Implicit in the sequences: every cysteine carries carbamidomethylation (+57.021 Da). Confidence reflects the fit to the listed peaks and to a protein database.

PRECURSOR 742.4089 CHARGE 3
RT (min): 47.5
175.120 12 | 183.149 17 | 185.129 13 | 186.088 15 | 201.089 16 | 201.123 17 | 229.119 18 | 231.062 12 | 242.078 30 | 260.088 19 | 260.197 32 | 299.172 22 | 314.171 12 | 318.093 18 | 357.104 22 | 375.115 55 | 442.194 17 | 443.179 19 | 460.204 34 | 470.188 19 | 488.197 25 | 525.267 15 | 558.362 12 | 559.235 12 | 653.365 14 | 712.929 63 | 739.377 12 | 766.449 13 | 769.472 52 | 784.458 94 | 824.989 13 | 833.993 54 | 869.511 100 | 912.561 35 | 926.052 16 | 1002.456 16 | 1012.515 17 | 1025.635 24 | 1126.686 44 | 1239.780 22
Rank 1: GSDDLAELGQLTLKPEANIIK
ID confidence: very strong
Other possibilities: none found
Molecular formula: C97H165N25O34 | Matched intensity: 88% | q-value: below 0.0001 | Observed mass: 2224.205 Da
Assignments:
260.197 → y(2)
558.362 → y(5)
784.458 → y(7)
912.561 → y(8)
1025.635 → y(9)
1126.686 → y(10)
1239.780 → y(11)
712.929 → y(13)++
769.472 → y(14)++
833.993 → y(15)++
869.511 → y(16)++
926.052 → y(17)++
260.088 → b(3)
375.115 → b(4)
488.197 → b(5)
559.235 → b(6)
766.449 → y(7)-H2O
824.989 → y(15)-H2O++
242.078 → b(3)-H2O
357.104 → b(4)-H2O
470.188 → b(5)-H2O
460.204 → a(5)
185.129 → int LA
186.088 → int GQ
201.089 → int AE
201.123 → int DL-CO
229.119 → int DL
231.062 → int DD
299.172 → int LGQ
314.171 → int LAE
318.093 → int SDD
525.267 → int PEANI

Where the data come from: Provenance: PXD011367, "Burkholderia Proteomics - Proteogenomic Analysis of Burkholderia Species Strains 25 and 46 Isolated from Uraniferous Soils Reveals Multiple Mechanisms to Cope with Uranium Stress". The sample was prepared from Burkholderia sp. H5.7(2011). Sample conditions: strain: SRS-46; genome: SAMN08567954; material: cells; treatment: untreated (no uranium); dose: 0 µM uranium; time: 1 day; medium: 4 M medium with 0.04% yeast extract. Cleavage enzyme: trypsin. The instrument used was Q Exactive.